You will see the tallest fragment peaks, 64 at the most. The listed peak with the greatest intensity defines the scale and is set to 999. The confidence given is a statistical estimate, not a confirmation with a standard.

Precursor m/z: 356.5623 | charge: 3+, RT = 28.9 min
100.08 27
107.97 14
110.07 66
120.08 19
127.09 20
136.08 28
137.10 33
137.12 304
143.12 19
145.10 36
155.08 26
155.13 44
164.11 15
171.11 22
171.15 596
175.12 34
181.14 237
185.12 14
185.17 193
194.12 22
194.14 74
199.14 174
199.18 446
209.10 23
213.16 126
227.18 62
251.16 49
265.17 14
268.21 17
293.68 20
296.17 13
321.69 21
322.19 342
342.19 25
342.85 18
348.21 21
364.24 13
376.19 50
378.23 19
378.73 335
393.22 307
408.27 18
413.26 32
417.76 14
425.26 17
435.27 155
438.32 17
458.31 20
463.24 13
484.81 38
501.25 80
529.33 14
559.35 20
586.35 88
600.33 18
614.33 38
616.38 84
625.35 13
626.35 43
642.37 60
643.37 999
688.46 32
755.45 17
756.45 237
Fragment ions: no ion series assigned
Sequence: no confident match
Observed mass: 1066.665 Da

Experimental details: The biological material was derived from Homo sapiens. Peptides were generated by digestion with trypsin. For these measurements the instrument was Q Exactive and fragmentation was done by HCD.